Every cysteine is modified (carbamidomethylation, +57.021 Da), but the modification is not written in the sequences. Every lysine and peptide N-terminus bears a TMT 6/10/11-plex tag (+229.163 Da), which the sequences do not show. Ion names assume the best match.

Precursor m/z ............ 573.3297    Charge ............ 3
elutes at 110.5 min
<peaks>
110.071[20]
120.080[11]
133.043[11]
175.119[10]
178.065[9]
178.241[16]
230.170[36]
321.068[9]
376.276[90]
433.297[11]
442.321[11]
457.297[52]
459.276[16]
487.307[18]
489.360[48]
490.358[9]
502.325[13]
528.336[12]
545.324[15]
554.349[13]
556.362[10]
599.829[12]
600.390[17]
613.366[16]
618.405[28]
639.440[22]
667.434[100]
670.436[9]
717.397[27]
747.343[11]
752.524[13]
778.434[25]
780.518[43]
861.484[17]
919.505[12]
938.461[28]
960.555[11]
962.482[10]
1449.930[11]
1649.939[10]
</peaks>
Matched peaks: 376.276: y1, 489.360: y2, 618.405: y3, 778.434: y4, 938.461: y5, 457.297: b3, 554.349: b4, 667.434: b5, 780.518: b6, 600.390: y3-H2O, 639.440: a5, 752.524: a6, 321.068: internal CC, 133.043: imm(C(cam)), 230.170: whole tag
Match: VGAPLICCEIK (prob. 99%)
Mods: only the fixed ones
Formula: C70[13C]8H134N16[15N]2O20S2
Monoisotopic mass: 1716.9672 Da
Share of listed intensity explained: 62%
Bond coverage: 8 of 10
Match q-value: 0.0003
Protein: long-chain-fatty-acid--CoA ligase (ACSL4, A0ABI7XE63)
Location: 488-498
Organism: Felis catus

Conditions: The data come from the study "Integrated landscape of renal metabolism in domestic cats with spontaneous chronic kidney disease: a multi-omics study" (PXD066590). The material is from Felis catus. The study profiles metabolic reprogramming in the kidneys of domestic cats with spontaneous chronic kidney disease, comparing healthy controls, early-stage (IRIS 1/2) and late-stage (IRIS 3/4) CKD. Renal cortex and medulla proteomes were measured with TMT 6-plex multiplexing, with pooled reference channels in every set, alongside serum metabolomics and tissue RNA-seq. Protein digestion was performed with trypsin. MS/MS acquired on Orbitrap Fusion Lumos.